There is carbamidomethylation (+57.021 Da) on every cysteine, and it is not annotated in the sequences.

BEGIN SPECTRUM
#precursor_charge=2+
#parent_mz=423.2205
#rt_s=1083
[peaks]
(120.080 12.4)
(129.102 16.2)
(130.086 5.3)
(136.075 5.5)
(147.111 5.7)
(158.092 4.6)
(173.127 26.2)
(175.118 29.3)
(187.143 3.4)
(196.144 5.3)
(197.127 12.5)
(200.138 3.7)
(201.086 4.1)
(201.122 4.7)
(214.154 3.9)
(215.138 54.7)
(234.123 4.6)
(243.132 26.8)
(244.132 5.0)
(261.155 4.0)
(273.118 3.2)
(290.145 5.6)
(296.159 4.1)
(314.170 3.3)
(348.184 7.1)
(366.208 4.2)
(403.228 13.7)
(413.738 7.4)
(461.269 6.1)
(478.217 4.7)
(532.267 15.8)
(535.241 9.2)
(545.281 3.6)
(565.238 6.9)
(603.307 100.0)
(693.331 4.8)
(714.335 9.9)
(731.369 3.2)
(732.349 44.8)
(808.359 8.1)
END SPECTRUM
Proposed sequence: LEAEIDR (leaning, 75%); alternatively LEAELDR (doubtful, 20%)
Mass alone cannot separate the I and L versions.
Precursor neutral mass: 844.426 Da
Peak assignments (best match): 175.118 -> y1; 290.145 -> y2; 403.228 -> y3; 532.267 -> y4; 603.307 -> y5; 732.349 -> y6; 243.132 -> b2; 314.170 -> b3; 158.092 -> y1-17; 273.118 -> y2-17; 714.335 -> y6-18; 296.159 -> b3-18; 215.138 -> a2; 201.086 -> internal EA

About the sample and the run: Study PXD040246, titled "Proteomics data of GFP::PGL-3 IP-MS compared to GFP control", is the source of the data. This sample is of Caenorhabditis elegans origin. Sample details: material: embryos; treatment: heat stress (26 °C); extract: GFP-Trap immunoprecipitation. Proteolysis: trypsin. Which instrument and fragmentation? Orbitrap Exploris 480 and HCD.